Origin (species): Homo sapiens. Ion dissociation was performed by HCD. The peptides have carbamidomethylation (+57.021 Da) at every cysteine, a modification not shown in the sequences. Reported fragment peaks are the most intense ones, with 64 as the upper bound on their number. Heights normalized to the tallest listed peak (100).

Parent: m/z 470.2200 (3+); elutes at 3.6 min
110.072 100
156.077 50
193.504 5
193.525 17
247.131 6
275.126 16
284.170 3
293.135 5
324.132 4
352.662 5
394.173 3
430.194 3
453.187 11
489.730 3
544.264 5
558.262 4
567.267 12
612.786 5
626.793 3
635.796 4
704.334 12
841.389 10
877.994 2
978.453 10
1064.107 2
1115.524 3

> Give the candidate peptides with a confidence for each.
HHRHHHHHHH [high]

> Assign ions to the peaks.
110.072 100 Imm-H
156.077 50 y1
193.504 5 ?
193.525 17 ?
247.131 6 a2
275.126 16 b2
284.170 3 ?
293.135 5 y2
324.132 4 ?
352.662 5 y5²⁺
394.173 3 ?
430.194 3 y3
453.187 11 ?
489.730 3 ?
544.264 5 ?
558.262 4 ?
567.267 12 ?
612.786 5 ?
626.793 3 ?
635.796 4 ?
704.334 12 ?
841.389 10 ?
877.994 2 ?
978.453 10 ?
1064.107 2 ?
1115.524 3 ?